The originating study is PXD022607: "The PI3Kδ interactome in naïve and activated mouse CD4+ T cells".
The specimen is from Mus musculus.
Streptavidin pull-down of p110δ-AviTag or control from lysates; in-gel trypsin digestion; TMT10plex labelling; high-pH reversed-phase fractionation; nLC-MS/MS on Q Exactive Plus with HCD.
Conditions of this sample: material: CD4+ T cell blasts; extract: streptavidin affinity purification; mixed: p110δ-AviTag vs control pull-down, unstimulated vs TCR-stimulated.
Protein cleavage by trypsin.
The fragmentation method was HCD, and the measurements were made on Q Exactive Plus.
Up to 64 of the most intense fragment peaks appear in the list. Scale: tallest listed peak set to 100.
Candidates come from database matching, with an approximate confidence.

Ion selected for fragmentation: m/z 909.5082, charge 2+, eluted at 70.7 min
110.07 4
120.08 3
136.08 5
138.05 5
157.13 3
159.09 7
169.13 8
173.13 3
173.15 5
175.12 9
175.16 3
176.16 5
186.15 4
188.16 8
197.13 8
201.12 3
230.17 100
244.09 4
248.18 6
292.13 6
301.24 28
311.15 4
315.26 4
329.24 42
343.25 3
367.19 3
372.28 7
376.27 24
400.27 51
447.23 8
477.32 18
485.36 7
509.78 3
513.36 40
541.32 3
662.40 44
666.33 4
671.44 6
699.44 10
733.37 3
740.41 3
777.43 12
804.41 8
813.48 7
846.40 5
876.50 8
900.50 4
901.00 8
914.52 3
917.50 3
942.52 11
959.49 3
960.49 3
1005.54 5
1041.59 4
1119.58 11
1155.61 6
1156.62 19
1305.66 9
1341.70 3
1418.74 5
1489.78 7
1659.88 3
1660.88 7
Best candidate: (+229.16)-VALWNEVDGQTK(+229.16)
How sure: confident
Molecular formula: C76[13C]8H134N18[15N]2O24 | Calculated mass: 1817.0089 Da | Error: -3.9 ppm | Explained intensity: 75% | Bonds covered: 10 of 11 | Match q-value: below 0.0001 | From protein: WD repeat-containing protein 44 (Wdr44, Q6NVE8) | Protein positions: 684-695 | Neutral mass: 1817.002 Da | Residues the ladder does not order: G9-Q10
Fragment assignments: 376.27 -> y1; 477.32 -> y2; 662.40 -> y4; 777.43 -> y5; 876.50 -> y6; 1005.54 -> y7; 1119.58 -> y8; 1305.66 -> y9; 1418.74 -> y10; 1489.78 -> y11; 329.24 -> b1; 400.27 -> b2; 513.36 -> b3; 699.44 -> b4; 813.48 -> b5; 942.52 -> b6; 1041.59 -> b7; 1156.62 -> b8; 1341.70 -> b10; 301.24 -> a1; 372.28 -> a2; 485.36 -> a3; 671.44 -> a4; 914.52 -> a6; 900.50 -> parent-H2O 2+; 901.00 -> parent-NH3 2+; 244.09 -> internal-NE; 159.09 -> immonium W; 230.17 -> cleaved tag